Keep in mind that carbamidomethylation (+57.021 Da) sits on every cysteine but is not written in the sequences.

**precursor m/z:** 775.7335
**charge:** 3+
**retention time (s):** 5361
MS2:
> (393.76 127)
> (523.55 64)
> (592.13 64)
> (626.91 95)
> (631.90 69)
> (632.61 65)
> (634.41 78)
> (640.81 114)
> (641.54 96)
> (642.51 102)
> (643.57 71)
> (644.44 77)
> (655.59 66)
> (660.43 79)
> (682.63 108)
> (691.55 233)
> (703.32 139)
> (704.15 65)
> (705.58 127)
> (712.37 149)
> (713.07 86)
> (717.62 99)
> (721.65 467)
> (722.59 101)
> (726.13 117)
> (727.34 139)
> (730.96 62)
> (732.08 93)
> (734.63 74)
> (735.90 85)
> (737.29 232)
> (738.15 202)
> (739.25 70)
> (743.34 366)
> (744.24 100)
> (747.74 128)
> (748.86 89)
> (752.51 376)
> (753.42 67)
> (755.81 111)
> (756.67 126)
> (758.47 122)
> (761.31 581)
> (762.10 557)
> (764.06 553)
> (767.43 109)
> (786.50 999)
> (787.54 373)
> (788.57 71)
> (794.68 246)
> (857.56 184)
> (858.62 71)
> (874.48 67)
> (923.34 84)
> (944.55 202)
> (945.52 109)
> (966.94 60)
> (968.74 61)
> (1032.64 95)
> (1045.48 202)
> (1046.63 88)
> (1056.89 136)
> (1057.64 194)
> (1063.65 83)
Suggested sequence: S(+79.97)ISLTRPGSSTLTSAPNSILSR [50%] / SIS(+79.97)LTRPGSSTLTSAPNSILSR [35%] / something else [15%]
Protein: Pleckstrin homology domain-containing family A member 2 (Plekha2, Q9ERS5) | Location: 312-333 | Observed mass: 2324.179 Da
Fragment ions for the leading candidate:
  786.50 y7+
  393.76 y7++
  857.56 y8+
  944.55 y9+
  1045.48 y10+
  523.55 y10++
  717.62 y14++
  794.68 y16++
  923.34 y18++
  640.81 b12++
  691.55 b13++
  1032.64 b20++
  874.48 b8-H2O+
  968.74 b10-H3PO4+
  592.13 b12-H3PO4++
  631.90 b12-H2O++
  642.51 b13-H3PO4++
  721.65 b15-H3PO4++
  761.31 b15-H2O++
  682.63 y20+++ or b13-H2O++
  743.34 prec-H3PO4+++
  787.54 y7+ 13C
  858.62 y8+ 13C
  945.52 y9+ 13C
  1046.63 y10+ 13C

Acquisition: Species: Mus musculus. Sample details: material: heart; extract: phosphopeptide enrichment (Fe-IMAC); method: LTQ Orbitrap Velos, CID ion trap MS/MS. Proteolysis: trypsin. Precursor fragmentation: CID. Fragments were measured at unit resolution, so match them within 0.5 m/z.